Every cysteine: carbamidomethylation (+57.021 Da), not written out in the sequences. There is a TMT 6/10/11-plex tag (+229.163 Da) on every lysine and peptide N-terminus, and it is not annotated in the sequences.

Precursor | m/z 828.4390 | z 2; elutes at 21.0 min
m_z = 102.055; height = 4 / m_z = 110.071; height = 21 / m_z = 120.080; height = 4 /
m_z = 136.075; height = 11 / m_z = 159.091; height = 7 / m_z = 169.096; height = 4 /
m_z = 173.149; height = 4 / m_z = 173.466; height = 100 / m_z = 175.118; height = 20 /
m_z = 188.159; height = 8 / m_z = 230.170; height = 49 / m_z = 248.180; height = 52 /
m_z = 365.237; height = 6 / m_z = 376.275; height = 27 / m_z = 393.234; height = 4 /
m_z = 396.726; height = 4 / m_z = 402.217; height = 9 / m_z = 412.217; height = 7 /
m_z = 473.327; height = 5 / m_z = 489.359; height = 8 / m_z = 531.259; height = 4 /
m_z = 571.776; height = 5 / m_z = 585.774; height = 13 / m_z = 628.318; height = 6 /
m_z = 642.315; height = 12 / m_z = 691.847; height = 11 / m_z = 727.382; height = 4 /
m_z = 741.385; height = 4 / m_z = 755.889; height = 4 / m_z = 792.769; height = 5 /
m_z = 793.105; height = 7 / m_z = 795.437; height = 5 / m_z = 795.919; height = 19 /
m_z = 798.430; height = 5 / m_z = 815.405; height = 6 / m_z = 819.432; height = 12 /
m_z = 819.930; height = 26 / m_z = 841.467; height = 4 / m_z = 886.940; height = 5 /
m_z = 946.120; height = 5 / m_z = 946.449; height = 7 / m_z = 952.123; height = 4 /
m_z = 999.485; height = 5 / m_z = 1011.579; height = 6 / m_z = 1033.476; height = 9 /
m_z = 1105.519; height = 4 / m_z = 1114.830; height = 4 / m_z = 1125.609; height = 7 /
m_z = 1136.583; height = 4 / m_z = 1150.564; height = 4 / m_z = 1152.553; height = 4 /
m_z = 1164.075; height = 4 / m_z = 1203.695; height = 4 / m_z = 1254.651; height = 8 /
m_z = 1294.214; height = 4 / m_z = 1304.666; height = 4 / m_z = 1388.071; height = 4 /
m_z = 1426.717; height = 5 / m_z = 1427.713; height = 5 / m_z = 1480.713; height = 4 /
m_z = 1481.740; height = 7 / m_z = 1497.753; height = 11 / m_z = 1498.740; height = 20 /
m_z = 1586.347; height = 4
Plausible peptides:
#1 GDENGLMSHLVVR, high, 99%
Mods: only the fixed ones | Chemical formula: C67[13C]4H119N20[15N]O22S | Matched intensity: 36% | Cleavages seen: 10 of 12 | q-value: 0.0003 | Measured neutral mass: 1654.863 Da
Fragment assignments: 102.055: immonium E, 110.071: immonium H, 175.118: y1, 230.170: tag ion, 402.217: b2, 531.259: b3, 585.774: b9++, 642.315: b10++, 691.847: b11++, 741.385: b12++, 815.405: b6, 819.432: parent-H2O++, 819.930: parent-NH3++, 841.467: y7, 946.449: b7, 1011.579: y9, 1033.476: b8, 1125.609: y10, 1254.651: y11, 1481.740: b12

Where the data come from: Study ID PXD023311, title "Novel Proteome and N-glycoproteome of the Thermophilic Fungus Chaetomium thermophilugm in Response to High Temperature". Sampled organism(s): Thermochaetoides thermophila. The proteins underwent trypsin digestion. Fragmentation was carried out by HCD, with Q Exactive Plus as the instrument.